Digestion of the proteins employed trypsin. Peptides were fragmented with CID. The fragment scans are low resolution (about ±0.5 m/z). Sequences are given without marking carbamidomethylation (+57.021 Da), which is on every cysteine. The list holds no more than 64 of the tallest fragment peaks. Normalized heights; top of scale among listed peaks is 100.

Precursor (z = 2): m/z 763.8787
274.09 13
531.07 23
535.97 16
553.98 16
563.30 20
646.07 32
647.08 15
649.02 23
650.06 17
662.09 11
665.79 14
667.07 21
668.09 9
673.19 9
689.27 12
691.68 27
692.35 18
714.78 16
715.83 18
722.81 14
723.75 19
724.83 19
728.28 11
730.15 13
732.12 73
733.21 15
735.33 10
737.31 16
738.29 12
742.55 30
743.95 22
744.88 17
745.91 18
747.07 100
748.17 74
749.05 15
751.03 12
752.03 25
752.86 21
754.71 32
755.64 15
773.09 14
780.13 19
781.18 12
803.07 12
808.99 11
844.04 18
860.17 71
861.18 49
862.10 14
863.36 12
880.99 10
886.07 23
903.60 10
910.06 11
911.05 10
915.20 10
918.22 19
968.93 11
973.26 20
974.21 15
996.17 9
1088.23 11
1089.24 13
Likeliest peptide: FGSFDILTDQEVR
Assignment confidence: 99%
Modified residues: none; Calculated mass: 1525.7413 Da; Error: +1.0 ppm; Share of listed intensity explained: 38%; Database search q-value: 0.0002
Assigned peaks: [(274.09, "y2"), (531.07, "y4"), (535.97, "b5-18"), (553.98, "b5"), (646.07, "y5"), (647.08, "y5 isotope"), (649.02, "b6-18"), (667.07, "b6"), (668.09, "b6 isotope"), (747.07, "y6"), (754.71, "precursor-18^2"), (780.13, "b7"), (781.18, "b7 isotope"), (860.17, "y7"), (861.18, "y7 isotope"), (973.26, "y8"), (974.21, "y8 isotope"), (996.17, "b9"), (1088.23, "y9")]